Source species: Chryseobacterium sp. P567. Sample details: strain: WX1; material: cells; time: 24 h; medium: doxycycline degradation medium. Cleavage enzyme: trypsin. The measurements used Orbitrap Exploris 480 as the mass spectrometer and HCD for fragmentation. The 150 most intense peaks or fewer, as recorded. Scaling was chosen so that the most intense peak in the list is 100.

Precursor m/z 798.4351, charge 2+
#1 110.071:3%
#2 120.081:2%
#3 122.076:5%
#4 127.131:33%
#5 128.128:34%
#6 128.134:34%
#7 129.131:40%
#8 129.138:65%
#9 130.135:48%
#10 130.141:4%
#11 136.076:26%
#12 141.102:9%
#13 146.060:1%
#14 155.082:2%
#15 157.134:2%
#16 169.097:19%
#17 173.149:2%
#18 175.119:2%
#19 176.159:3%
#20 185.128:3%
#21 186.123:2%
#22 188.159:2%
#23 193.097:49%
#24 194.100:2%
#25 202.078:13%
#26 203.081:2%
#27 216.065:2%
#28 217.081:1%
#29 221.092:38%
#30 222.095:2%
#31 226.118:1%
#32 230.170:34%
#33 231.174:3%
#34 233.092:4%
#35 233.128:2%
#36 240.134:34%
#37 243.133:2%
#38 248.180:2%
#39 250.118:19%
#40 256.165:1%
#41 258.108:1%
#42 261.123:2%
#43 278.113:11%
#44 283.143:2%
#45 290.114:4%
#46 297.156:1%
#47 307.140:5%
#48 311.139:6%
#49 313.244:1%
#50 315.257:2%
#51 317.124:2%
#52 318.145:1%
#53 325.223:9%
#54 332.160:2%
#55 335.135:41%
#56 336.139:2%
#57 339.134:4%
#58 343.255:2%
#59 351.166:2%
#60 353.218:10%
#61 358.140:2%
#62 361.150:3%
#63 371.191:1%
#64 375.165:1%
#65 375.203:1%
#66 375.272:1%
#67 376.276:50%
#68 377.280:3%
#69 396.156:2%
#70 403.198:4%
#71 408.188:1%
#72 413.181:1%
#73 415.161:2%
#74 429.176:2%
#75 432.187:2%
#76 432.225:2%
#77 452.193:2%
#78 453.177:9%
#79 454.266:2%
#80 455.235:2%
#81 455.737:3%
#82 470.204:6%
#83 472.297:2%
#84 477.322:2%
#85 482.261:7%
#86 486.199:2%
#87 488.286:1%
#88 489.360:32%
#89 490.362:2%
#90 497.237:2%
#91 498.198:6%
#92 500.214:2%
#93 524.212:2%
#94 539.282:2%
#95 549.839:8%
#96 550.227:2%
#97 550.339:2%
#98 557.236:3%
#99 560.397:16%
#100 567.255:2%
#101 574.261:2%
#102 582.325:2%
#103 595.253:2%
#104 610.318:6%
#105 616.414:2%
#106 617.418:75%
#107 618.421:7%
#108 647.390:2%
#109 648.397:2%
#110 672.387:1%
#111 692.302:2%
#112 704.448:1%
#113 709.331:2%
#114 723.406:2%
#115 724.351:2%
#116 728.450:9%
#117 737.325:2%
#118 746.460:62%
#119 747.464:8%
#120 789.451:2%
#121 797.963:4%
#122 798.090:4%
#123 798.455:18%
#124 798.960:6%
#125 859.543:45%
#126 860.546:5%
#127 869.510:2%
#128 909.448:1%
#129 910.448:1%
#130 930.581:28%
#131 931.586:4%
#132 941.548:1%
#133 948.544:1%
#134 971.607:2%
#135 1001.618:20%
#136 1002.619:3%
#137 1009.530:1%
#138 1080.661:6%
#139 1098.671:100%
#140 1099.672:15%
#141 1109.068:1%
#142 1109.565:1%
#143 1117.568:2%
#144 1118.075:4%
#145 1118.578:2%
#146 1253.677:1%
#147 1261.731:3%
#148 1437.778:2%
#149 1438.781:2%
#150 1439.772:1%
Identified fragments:
  376.28 y1
  489.36 y2
  560.40 y3
  617.42 y4
  746.46 y5
  859.54 y6
  930.58 y7
  1001.62 y8
  1098.67 y9
  549.84 y9++
  1261.73 y10
  221.09 b2
  335.14 b3
  498.20 b4
  595.25 b5
  737.33 b7
  728.45 y5-H2O
  1080.66 y9-H2O
  317.12 b3-H2O
  193.10 a2
  307.14 a3
  470.20 a4
  567.26 a5
  709.33 a7
  141.10 internal PA-CO
  157.13 internal AL-CO
  169.10 internal PA
  185.13 internal AL
  233.13 internal YP-CO
  240.13 internal PAA
  243.13 internal LE
  250.12 internal YN-CO
  256.17 internal AAL
  258.11 internal EGA
  261.12 internal YP
  278.11 internal YN
  332.16 internal YPA
  353.22 internal PAAL
  371.19 internal ALEG
  375.17 internal NYP
  403.20 internal YPAA
  482.26 internal PAALE
  539.28 internal PAALEG
  136.08 Y immonium
  230.17 intact tag
  127.13 reporter
  128.13 reporter
  128.13 reporter
  129.13 reporter
  129.14 reporter
  130.14 reporter
  130.14 reporter
  194.10 a2 isotope
  222.10 b2 isotope
  231.17 intact tag isotope
  336.14 b3 isotope
  377.28 y1 isotope
  490.36 y2 isotope
  550.34 y9++ isotope
  618.42 y4 isotope
  747.46 y5 isotope
  860.55 y6 isotope
  931.59 y7 isotope
  1002.62 y8 isotope
  1099.67 y9 isotope
Candidate: GYNYPAALEGALK[+229.1629]
Chance of being right: 99%
Other candidates: none close
Chemical formula: C71[13C]4H115N16[15N]O21; Mass error: -0.1 ppm; Matched intensity: 83%; Bond coverage: 11 of 12; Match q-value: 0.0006; Order not shown by the fragments: G1-Y2